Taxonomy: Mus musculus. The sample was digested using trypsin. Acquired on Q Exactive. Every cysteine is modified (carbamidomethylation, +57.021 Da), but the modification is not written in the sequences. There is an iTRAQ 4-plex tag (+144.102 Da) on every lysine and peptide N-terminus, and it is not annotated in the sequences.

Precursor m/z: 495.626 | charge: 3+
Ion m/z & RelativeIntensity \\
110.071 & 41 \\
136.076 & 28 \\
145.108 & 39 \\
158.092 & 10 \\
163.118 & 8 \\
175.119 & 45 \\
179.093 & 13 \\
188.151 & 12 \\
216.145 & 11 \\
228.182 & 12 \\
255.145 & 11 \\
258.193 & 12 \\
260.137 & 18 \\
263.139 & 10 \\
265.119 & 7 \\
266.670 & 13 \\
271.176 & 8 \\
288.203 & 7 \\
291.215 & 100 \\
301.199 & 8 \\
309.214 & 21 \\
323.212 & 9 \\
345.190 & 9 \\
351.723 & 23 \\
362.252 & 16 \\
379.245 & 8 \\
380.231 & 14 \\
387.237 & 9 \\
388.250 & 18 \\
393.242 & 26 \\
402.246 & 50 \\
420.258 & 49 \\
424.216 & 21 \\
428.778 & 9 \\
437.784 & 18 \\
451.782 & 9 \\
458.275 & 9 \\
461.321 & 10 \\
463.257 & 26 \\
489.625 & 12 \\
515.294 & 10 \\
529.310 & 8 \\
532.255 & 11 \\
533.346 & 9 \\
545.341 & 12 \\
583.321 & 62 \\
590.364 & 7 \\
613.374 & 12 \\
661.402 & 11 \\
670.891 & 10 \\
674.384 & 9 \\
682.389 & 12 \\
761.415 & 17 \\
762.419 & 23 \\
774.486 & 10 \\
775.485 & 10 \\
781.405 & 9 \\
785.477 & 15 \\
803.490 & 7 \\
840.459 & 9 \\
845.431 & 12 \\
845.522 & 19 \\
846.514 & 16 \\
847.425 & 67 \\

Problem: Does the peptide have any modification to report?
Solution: Nope.

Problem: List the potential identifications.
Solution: DKLGTVYEK
Estimated confidence: 0.99

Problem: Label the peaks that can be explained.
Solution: 136.076 is Y immonium, 145.108 is whole tag, 260.137 is b1, 266.670 is b2 2+, 291.215 is y1, 323.212 is b3 2+, 351.723 is b4 2+, 393.242 is b5-H2O 2+, 402.246 is b5 2+, 420.258 is y2, 451.782 is b6 2+, 489.625 is prec-H2O 3+, 583.321 is y3, 613.374 is y8 2+, 682.389 is y4, 785.477 is b5-H2O, 803.490 is b5, 840.459 is y6